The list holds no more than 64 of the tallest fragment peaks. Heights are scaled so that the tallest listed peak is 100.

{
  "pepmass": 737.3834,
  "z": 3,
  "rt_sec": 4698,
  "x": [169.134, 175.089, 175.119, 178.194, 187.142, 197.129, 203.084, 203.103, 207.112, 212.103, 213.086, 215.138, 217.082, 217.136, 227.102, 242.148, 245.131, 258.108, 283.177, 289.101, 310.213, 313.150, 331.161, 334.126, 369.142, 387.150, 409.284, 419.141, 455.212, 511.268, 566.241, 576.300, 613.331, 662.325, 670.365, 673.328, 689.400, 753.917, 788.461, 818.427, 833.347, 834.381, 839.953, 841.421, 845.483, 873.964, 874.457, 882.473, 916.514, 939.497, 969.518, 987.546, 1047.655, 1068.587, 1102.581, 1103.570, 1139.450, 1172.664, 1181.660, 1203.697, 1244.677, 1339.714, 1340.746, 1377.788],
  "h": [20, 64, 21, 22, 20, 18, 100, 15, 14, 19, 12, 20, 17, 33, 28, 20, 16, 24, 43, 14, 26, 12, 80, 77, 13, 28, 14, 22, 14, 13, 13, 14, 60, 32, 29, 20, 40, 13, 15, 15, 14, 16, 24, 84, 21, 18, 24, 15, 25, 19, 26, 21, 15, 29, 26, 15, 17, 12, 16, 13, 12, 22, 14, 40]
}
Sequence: MAMLQEEPVIVKPMPGKPNT, probability 0.99
Modifications: none
Elemental formula: C97H164N24O28S3
Precursor error: -1.1 ppm
Explained intensity: 64%
Protein match: Transport and Golgi organization protein 1 homolog (MIA3, Q5JRA6)
Position in protein: 1633-1652
Protein's organism: Homo sapiens
Measured neutral mass: 2209.128 Da
Peptide ends: one end was not made by the enzyme
Order not shown by the fragments: M1-A2, P8-V9, P13-M14, P15-K17, P18-T20
Identified fragments: 331.161 y3 +PNT, 613.331 y6 +PGK, 841.421 y8 +PM, 969.518 y9 +K, 1068.587 y10 +V, 1181.660 y11 +I, 1377.788 y13 +PV, 689.400 y13++, 753.917 y14++ +E, 818.427 y15++ +E, 882.473 y16++ +Q, 203.084 b2 +MA, 334.126 b3 +M, 833.347 b7, 217.082 y2-NH3, 313.150 y3-H2O, 873.964 y16-NH3++, 175.089 a2, 169.134 int. PV-CO, 197.129 int. PV, 212.103 int. PN, 217.136 int. ML-CO, 227.102 int. EP, 242.148 int. LQ, 245.131 int. ML, 258.108 int. QE, 283.177 int. PGK, 310.213 int. PVI, 369.142 int. QEE-H2O, 387.150 int. QEE, 455.212 int. EEPV, 511.268 int. PMPGK

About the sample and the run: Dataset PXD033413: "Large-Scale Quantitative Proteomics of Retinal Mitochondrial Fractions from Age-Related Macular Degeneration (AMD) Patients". Derived from Homo sapiens. Experimental condition: material: retinal pigment epithelium, organelle-enriched fraction; clinical group: early AMD (Minnesota Grading System stage 2). Peptides were generated by digestion with trypsin. Spectrometer: Orbitrap Fusion Lumos.